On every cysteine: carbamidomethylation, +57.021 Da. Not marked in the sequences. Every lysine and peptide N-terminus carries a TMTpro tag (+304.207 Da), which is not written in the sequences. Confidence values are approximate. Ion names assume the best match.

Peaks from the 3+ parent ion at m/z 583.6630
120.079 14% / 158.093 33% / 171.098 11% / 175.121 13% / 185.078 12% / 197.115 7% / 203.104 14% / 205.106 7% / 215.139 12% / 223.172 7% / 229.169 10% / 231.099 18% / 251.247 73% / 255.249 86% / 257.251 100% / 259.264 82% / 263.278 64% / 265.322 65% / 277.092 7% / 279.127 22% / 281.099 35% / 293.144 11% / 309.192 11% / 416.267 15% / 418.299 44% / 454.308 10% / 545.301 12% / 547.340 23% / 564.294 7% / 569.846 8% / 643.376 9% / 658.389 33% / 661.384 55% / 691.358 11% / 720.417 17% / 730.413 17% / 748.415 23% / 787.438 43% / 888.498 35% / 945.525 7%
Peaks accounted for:
- y1, 175.121
- y3, 416.267
- y4, 545.301
- y5, 658.389
- y6, 787.438
- b1, 418.299
- b2, 547.340
- b3, 661.384
- b4, 748.415
- y1-NH3, 158.093
- b3-H2O, 643.376
- b4-H2O, 730.413
- b6-NH3, 945.525
- a4, 720.417
Peptide call: LENSLTELEQLR
Chance of being right: 99%
Other contenders: nothing close
Modifications: only the fixed ones | Calculated monoisotopic mass: 1747.9641 Da | Mass error: +1.8 ppm | Intensity explained: 32% | Backbone bonds with an ion: 9 of 11 | Residues the ladder does not order: L5-T6, Q10-L11

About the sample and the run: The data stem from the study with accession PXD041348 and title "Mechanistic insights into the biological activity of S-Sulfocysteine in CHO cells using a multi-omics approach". The sample was taken from Cricetulus griseus. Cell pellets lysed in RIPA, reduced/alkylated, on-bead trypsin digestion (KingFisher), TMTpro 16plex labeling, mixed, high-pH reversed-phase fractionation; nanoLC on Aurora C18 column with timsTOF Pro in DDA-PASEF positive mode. Digest: trypsin. Acquisition instrument: timsTOF Pro.